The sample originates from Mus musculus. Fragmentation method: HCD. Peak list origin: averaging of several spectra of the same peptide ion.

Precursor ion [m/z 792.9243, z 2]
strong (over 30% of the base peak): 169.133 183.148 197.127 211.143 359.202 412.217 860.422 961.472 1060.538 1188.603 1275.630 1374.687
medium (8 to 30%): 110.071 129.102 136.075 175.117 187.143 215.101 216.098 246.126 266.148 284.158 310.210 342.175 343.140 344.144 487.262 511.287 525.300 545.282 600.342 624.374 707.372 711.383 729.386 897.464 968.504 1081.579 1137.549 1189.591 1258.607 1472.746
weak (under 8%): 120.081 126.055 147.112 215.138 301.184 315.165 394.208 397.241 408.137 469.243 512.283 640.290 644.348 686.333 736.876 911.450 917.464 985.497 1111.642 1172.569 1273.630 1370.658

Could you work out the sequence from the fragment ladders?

Charge 2+ and m/z 792.9243 put the neutral mass of the precursor at 1583.834 Da.

Series: y; read from: C-terminus; start: water plus a proton (19.018):
y1 175.117: +156.099 = R
y3 359.202: +184.085 = a gap consistent with P + S
y4 487.262: +128.060 = Q
y5 600.342: +113.080 = L/I
y6 729.386: +129.044 = E
y7 860.422: +131.036 = M
y8 961.472: +101.050 = T
y9 1060.538: +99.066 = V
y10 1188.603: +128.065 = Q
y11 1275.630: +87.027 = S
y12 1374.687: +99.057 = V
What is left from the last y ion to MH+: 210.15 = a gap consistent with L/I + P

Series: b; read from: N-terminus; start: a proton (1.007):
b2 211.143: +210.136 = a gap consistent with L/I + P
b3 310.210: +99.067 = V
b4 397.241: +87.031 = S
b5 525.300: +128.059 = Q
b6 624.374: +99.074 = V
b 985.497: +361.123 = a gap, left open

From these steps alone: [210.136]VSQVTMELQ[184.085]R. Read L as L or I.

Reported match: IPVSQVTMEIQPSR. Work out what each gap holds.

210.136: IP, 210.137 by calculation
184.085: PS, 184.085 by calculation
The whole peptide comes to 1583.834 Da, against 1583.834 measured.

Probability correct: 0.99
Explained peaks:
169.133: int. PV-CO
175.117: y1
183.148: a2
197.127: int. PV
211.143: b2
216.098: int. SQ
266.148: int. PVS-H2O
284.158: int. PVS
310.210: b3
315.165: int. VSQ
342.175: y3-NH3
359.202: y3
397.241: b4
412.217: int. PVSQ
469.243: y4-H2O
487.262: y4
511.287: int. PVSQV
512.283: int. PVSQV isotope
525.300: b5
600.342: y5
624.374: b6
711.383: y6-H2O
729.386: y6
860.422: y7
961.472: y8
985.497: b9
1060.538: y9
1188.603: y10
1189.591: y10 isotope
1258.607: y11-NH3
1275.630: y11
1374.687: y12